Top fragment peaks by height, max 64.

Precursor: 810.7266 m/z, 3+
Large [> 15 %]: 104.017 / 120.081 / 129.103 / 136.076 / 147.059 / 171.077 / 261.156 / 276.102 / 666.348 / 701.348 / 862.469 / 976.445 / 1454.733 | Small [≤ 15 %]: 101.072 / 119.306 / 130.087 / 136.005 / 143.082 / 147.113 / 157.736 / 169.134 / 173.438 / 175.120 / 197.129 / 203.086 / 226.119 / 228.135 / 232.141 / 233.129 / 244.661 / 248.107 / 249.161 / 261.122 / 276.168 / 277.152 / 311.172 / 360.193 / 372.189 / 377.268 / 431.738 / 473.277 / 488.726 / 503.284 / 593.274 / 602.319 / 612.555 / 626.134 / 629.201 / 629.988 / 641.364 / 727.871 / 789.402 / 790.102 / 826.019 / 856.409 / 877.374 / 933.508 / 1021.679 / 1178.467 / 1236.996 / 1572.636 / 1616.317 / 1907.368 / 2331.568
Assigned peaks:
y7+ 862.469
y12+ 1454.733
y1-H2O+ 129.103
imm(F) 120.081
b2+ 276.102
imm(Y) 136.076
y5+ 666.348
b8+ 976.445
y2+ 261.156
a1+ 147.059
PY internal 261.122
a2+ 248.107
PY-CO internal 233.129
y8+ 933.508
VP-CO internal 169.134
PYFNA internal 593.274
y1+ 147.113
VPY internal 360.193
VP internal 197.129
y3-H2O+ 372.189
y12++ 727.871
PVYLE internal 602.319
y4+ 503.284
b7+ 877.374
y1-NH3+ 130.087
PVYL internal 473.277
y7++ 431.738
b8++ 488.726
Peptide: C(pam)TTEENKVPYFNAPVYLENK - 40%; alternatively another sequence or form - 60%
Observed mass: 2429.158 Da

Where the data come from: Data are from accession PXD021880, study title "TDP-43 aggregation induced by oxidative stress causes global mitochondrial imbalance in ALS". Sample: Mus musculus. The peptides come from proteins digested with trypsin. Mass spectrometer used: Q Exactive HF. Fragments with a clear isotope pattern were recalculated as singly charged ions.